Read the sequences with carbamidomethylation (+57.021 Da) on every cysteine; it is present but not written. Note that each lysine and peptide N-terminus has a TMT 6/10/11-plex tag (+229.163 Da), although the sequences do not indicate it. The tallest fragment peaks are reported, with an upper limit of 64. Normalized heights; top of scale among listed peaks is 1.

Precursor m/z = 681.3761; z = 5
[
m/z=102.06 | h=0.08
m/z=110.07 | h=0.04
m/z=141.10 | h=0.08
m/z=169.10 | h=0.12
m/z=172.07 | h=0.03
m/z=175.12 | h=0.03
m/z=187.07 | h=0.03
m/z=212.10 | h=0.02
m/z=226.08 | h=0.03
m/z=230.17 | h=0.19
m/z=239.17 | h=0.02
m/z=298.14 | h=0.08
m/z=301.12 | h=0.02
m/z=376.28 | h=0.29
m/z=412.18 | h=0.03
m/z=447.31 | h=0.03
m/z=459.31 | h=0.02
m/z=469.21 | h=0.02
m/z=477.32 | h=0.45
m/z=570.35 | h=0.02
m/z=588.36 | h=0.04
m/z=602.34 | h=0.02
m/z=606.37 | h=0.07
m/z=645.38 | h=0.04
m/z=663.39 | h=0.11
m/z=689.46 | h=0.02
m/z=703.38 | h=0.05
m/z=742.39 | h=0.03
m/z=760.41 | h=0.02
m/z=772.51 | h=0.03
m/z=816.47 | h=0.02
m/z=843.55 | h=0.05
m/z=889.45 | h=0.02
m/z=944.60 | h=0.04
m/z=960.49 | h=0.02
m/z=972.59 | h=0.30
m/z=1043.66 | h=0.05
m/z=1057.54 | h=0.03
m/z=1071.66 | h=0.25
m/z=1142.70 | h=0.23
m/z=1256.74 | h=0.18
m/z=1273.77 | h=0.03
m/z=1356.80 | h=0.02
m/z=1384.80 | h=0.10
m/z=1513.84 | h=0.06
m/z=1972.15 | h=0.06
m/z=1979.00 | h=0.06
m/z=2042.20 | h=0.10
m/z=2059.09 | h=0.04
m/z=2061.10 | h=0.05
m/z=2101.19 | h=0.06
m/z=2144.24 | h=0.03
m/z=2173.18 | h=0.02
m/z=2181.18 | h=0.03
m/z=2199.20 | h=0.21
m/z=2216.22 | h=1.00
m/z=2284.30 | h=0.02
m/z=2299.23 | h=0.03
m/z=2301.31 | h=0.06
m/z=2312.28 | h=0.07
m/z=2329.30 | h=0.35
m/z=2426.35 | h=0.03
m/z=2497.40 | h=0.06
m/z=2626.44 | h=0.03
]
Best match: GKQAEVANQETKEDLPAENGETK (firm, 99%)
Calculated monoisotopic mass: 3401.8450 Da; Intensity explained: 89%; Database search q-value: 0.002; Taxon: Homo sapiens; Measured neutral mass: 3401.844 Da; Order taken from the database: G1-Q3, T11-K12
Peak annotations:
immonium E	102.06
int(PA-CO)	141.10
int(PA)	169.10
int(NG)	172.07
int(GE)	187.07
cleaved tag	230.17
y2++	239.17
int(PAE)	298.14
int(ENG)	301.12
y1	376.28
int(PAEN)	412.18
y2-H2O	459.31
int(PAENG)	469.21
y2	477.32
y3-H2O	588.36
int(KED)	602.34
y3	606.37
y4-H2O	645.38
y4	663.39
int(TKED)	703.38
y5-NH3	760.41
b3	772.51
b4	843.55
y6-NH3	889.45
a5	944.60
y7-NH3	960.49
b5	972.59
a6	1043.66
y8-NH3	1057.54
b6	1071.66
b7	1142.70
b8	1256.74
a9	1356.80
b9	1384.80
b10	1513.84
b12	1972.15
b13	2101.19
b14-NH3	2199.20
b14	2216.22
a15	2301.31
b15-NH3	2312.28
b15	2329.30
b16	2426.35
b17	2497.40
b18	2626.44

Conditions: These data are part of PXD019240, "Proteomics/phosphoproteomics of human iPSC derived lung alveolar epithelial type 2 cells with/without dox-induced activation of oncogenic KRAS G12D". The sample was taken from Homo sapiens. Experimental condition: strain: iPSC line with NKX2-1 GFP and SFTPC tdTomato reporters; material: iPSC-derived alveolar epithelial type 2 cells; genotype: doxycycline-inducible KRAS G12D in AAVS1; extract: whole proteome; tmt mix: doxycycline vs vehicle. Cleavage enzyme: trypsin. The peptides were measured on Q Exactive HF-X. Fragments with a clear isotope pattern were recalculated as singly charged ions.